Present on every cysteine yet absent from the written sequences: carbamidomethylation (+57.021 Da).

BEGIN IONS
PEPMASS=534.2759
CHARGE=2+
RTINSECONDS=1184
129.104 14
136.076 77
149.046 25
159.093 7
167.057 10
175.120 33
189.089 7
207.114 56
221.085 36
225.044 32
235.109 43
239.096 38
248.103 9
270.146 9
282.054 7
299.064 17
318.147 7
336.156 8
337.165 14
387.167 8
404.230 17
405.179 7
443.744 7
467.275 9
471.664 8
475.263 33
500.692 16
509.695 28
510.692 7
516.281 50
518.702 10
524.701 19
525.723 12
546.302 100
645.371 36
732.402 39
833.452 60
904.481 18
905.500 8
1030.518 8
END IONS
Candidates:
#1 YATSVAASAAR (near certain, 99%)
Monoisotopic mass: 1066.5407 Da
Precursor mass error: -3.3 ppm
Cleavages seen: 8 of 10
Observed mass: 1066.537 Da
Identified fragments: 175.12 (y1 +R); 404.23 (y4 +SAA); 475.26 (y5 +A); 546.30 (y6 +A); 645.37 (y7 +V); 732.40 (y8 +S); 833.45 (y9 +T); 904.48 (y10 +A); 235.11 (b2 +YA); 336.16 (b3 +T); 443.74 (y10-H2O++); 318.15 (b3-H2O); 405.18 (b4-H2O); 207.11 (a2); 189.09 (TS internal); 136.08 (imm(Y))

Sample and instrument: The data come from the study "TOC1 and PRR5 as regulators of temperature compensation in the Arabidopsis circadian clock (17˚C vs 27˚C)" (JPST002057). The sample was prepared from Arabidopsis thaliana. Proteins were proteolysed with trypsin. Mass spectrometer: Orbitrap Exploris 480. Fragmentation method: HCD.